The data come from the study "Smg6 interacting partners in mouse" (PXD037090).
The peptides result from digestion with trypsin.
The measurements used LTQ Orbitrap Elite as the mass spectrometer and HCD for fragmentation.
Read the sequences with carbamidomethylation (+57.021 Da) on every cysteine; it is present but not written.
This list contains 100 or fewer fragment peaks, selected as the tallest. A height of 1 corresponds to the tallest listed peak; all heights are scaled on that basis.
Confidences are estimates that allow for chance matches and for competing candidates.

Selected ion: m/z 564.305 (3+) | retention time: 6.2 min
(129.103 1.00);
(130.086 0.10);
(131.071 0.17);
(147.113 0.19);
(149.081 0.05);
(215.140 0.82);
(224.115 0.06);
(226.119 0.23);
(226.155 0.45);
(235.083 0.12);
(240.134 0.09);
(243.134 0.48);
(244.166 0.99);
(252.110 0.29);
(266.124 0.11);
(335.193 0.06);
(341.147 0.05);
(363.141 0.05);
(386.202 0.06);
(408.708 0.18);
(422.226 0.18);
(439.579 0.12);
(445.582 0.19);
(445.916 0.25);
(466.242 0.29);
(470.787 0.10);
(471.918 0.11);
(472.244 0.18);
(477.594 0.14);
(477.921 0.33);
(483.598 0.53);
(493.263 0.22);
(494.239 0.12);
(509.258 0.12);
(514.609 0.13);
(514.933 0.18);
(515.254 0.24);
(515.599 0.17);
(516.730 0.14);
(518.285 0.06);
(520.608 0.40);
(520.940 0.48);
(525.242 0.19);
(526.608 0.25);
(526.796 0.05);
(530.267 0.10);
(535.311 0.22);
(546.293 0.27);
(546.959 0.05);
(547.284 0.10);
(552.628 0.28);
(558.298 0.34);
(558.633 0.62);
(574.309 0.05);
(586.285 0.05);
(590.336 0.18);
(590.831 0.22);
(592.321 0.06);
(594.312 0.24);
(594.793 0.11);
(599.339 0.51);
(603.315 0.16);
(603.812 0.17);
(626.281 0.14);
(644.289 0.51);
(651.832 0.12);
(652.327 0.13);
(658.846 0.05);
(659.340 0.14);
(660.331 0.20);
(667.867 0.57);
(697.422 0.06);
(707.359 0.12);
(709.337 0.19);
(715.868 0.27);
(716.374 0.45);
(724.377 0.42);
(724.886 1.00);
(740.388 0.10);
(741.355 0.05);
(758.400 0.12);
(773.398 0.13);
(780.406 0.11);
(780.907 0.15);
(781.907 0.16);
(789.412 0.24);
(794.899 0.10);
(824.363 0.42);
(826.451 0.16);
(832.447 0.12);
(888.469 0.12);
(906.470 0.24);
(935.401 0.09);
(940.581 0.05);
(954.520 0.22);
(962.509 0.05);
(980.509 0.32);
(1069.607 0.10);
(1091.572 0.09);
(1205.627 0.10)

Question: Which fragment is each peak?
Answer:
y1 +K 147.113
y2 +P 244.166
y8 940.581
y8 2+ 470.787
y9 +E 1069.607
y9 2+ 535.311
y10 2+ +Q 599.339
y11 2+ +H 667.867
y11 3+ 445.582
y12 2+ +N 724.886
y12 3+ 483.598
y13 2+ +E 789.412
y13 3+ 526.608
b2 +LE 243.134
b4 +NH 494.239
b11 2+ 660.331
b12 2+ +K 724.377
y1-H2O 129.103
y1-NH3 130.086
y2-H2O 226.155
y9-NH3 2+ 526.796
y10-H2O 2+ 590.336
y10-NH3 2+ 590.831
y12-NH3 2+ 716.374
y13-H2O 2+ 780.406
y13-NH3 2+ 780.907
b12-NH3 2+ 715.868
a2 215.140
a4 466.242
p-H2O 3+ 558.298
p-NH3 3+ 558.633
y11 3+ M+1 445.916

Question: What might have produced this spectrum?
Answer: LENHQENLRGQKPK, 0.99